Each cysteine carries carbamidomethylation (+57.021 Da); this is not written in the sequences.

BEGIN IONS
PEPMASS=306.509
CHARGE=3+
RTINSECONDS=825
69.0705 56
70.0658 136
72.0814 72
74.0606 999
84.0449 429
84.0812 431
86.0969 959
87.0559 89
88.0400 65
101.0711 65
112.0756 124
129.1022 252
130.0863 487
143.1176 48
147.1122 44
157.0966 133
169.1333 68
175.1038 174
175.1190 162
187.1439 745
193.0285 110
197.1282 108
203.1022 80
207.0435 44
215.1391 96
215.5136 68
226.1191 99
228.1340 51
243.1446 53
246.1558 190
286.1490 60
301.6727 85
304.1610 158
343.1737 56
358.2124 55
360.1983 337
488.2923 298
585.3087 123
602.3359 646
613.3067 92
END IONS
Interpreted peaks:
175.1190: y1 +R
246.1558: y2 +A
360.1983: y3 +N
488.2923: y4 +K
602.3359: y5 +N
301.6727: y5^2
358.2124: y6^2 +I
203.1022: b2 +TT
343.1737: y3-NH3
585.3087: y5-NH3
74.0606: a1
187.1439: int TI-CO
197.1282: int TI-H2O
215.1391: int TI
228.1340: int IN
243.1446: int NK
84.0812: immonium K-NH3
86.0969: immonium L/I
87.0559: immonium N
Peptide candidates:
1) TTINKNAR [high, 99%]
Explained intensity: 67%
Bonds covered: 6 of 7
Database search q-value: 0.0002
Source protein: Large ribosomal subunit protein eL28 (RPL28, P46779)
Residues: 80-87
Measured neutral mass: 916.505 Da
Order not shown by the fragments: none

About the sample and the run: This sample is of Homo sapiens origin. Experimental condition: material: activated CD4+ T cells; clinical group: healthy; extract: anti-V5 immunoprecipitation, in-gel tryptic digest. The sample was digested using trypsin. Acquired on Q Exactive HF with HCD.